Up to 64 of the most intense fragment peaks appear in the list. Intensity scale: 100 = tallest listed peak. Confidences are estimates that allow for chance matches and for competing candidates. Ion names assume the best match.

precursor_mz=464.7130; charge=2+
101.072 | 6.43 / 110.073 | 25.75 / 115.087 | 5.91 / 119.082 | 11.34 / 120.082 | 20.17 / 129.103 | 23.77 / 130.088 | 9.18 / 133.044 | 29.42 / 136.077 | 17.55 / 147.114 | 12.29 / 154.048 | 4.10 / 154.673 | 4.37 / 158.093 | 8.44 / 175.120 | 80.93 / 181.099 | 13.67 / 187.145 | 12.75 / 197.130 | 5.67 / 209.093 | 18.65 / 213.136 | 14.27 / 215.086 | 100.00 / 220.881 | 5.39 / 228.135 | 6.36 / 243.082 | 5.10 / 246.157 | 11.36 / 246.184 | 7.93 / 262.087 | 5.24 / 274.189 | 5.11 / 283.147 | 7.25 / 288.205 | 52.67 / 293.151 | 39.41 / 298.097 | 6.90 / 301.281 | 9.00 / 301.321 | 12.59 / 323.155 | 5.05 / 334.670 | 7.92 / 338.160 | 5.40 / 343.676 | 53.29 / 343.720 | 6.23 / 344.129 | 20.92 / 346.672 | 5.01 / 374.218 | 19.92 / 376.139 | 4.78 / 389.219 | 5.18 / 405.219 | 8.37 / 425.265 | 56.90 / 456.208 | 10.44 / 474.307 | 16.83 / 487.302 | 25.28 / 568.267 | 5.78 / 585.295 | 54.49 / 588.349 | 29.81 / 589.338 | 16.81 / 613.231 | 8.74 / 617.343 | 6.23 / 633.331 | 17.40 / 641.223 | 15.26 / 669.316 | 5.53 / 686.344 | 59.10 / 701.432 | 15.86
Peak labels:
- 175.120: y1+
- 288.205: y2+
- 425.265: y3+
- 585.295: y4+
- 293.151: y4++
- 686.344: y5+
- 343.676: y5++
- 243.082: b2+
- 344.129: b3+
- 641.223: b5+
- 158.093: y1-NH3+
- 568.267: y4-NH3+
- 669.316: y5-NH3+
- 334.670: y5-H2O++
- 215.086: a2+
- 262.087: TC(cam) internal
- 298.097: C(cam)H internal
- 110.073: Imm-H
- 133.044: Imm-C(cam)
Leading candidate: C(pyrocam)VTC(cam)HLR
Match confidence: 0.75

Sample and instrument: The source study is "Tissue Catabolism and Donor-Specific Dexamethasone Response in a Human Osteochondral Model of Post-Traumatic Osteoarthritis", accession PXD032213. Species of origin: Homo sapiens. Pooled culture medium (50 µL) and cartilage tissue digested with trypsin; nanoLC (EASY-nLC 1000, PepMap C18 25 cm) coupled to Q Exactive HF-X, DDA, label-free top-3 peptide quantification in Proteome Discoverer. Proteolysis: trypsin. The measurements used Q Exactive HF-X as the mass spectrometer and HCD for fragmentation.